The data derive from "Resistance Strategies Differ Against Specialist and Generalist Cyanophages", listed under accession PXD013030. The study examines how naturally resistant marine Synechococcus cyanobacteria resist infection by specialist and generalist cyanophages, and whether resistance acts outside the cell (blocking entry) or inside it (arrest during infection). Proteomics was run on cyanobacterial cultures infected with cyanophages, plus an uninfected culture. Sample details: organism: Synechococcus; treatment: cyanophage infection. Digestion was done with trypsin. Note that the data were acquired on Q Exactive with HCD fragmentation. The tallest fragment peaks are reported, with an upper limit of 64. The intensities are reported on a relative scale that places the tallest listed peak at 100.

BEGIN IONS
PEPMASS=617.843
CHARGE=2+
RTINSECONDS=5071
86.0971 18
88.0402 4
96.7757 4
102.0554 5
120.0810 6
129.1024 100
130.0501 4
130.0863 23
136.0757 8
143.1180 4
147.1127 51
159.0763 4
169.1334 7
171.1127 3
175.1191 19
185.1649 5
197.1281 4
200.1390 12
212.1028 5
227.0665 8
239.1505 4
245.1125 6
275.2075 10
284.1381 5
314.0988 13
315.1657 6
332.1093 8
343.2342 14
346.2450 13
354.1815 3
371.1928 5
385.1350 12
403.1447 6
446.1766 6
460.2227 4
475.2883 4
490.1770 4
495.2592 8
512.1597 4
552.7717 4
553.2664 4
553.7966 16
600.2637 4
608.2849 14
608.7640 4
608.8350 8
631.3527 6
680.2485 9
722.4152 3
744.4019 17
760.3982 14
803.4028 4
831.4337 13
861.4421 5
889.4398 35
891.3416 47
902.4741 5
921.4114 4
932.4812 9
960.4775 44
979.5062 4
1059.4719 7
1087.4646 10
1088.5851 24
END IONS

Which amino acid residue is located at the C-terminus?
K, lysine.

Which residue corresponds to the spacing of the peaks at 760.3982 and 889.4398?
The residue mass of glutamate (E) is 129.0426, which matches the gap of 129.0416.

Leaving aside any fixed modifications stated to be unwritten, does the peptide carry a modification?
No, none to report.

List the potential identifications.
VRDLFEEAKK
ID confidence: 99%

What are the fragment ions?
y1-18 = 129.1024 | y1 = 147.1127 | b8 = 960.4775 | b7 = 889.4398 | y1-17 = 130.0863 | imm L/I = 86.0971 | b6 = 760.3982 | y3 = 346.2450 | y2 = 275.2075 | a8 = 932.4812 | prec-18^2 = 608.8350 | b5 = 631.3527 | imm F = 120.0810 | imm E = 102.0554 | a7 = 861.4421 | y8 = 979.5062 | y4 = 475.2883 | b2-17 = 239.1505 | imm D = 88.0402